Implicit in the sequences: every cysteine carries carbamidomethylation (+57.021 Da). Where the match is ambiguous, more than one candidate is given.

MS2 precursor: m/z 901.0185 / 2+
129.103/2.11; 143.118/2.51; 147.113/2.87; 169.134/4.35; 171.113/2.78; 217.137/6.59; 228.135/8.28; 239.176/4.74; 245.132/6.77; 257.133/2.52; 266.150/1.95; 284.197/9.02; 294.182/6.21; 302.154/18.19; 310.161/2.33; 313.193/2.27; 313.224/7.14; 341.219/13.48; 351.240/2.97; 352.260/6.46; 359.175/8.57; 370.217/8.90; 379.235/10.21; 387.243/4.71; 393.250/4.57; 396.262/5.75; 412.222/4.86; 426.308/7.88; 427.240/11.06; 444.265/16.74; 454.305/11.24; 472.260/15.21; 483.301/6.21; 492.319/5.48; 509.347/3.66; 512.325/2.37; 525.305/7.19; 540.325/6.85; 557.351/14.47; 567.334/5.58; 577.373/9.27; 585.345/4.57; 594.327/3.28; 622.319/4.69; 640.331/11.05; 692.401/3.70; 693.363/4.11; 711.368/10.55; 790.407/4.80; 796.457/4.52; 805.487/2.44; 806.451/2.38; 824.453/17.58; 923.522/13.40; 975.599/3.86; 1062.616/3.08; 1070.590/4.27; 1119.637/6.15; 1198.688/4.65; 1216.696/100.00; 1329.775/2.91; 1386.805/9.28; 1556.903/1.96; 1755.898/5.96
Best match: LMGLGLPGSGLLDAIVFK (99%)
Elemental formula: C84H141N19O22S
Precursor error: +0.3 ppm
Share of listed intensity explained: 60%
Bond coverage: 14 of 17
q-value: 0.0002
Organism: Sordaria macrospora
Measured neutral mass: 1800.022 Da
Ions assigned:
129.103/2.11 y1-18; 143.118/2.51 internal GL-28; 147.113/2.87 y1; 169.134/4.35 unassigned; 171.113/2.78 internal GL; 217.137/6.59 a2; 228.135/8.28 internal GLG; 239.176/4.74 unassigned; 245.132/6.77 b2; 257.133/2.52 unassigned; 266.150/1.95 unassigned; 284.197/9.02 internal LGL; 294.182/6.21 y2; 302.154/18.19 b3; 310.161/2.33 unassigned; 313.193/2.27 unassigned; 313.224/7.14 unassigned; 341.219/13.48 internal GLGL; 351.240/2.97 unassigned; 352.260/6.46 unassigned; 359.175/8.57 internal MGLG; 370.217/8.90 unassigned; 379.235/10.21 unassigned; 387.243/4.71 unassigned; 393.250/4.57 y3; 396.262/5.75 unassigned; 412.222/4.86 internal PGSGL; 426.308/7.88 unassigned; 427.240/11.06 unassigned; 444.265/16.74 a5; 454.305/11.24 unassigned; 472.260/15.21 b5; 483.301/6.21 unassigned; 492.319/5.48 unassigned; 509.347/3.66 unassigned; 512.325/2.37 unassigned; 525.305/7.19 internal PGSGLL; 540.325/6.85 unassigned; 557.351/14.47 a6; 567.334/5.58 b6-18; 577.373/9.27 y5; 585.345/4.57 b6; 594.327/3.28 unassigned; 622.319/4.69 unassigned; 640.331/11.05 unassigned; 692.401/3.70 y6; 693.363/4.11 unassigned; 711.368/10.55 unassigned; 790.407/4.80 unassigned; 796.457/4.52 unassigned; 805.487/2.44 y7; 806.451/2.38 unassigned; 824.453/17.58 unassigned; 923.522/13.40 unassigned; 975.599/3.86 y9; 1062.616/3.08 y10; 1070.590/4.27 unassigned; 1119.637/6.15 y11; 1198.688/4.65 y12-18; 1216.696/100.00 y12; 1329.775/2.91 y13; 1386.805/9.28 y14; 1556.903/1.96 y16; 1755.898/5.96 unassigned

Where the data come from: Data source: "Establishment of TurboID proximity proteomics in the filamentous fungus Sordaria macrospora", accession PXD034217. The sample originates from Sordaria macrospora. Recorded for this sample: material: mycelium; medium: Sordaria Westergaard's medium with 50 nM biotin and 40 mg/L arginine; time: 4 days growth; treatment: biotin boost 10 µM, 30 min; extract: biotin affinity purification (Strep-Tactin). Protein cleavage by trypsin. These spectra were measured on Q Exactive HF. Multiply charged fragments may be listed at their singly charged m/z, since the data were charge-deconvoluted.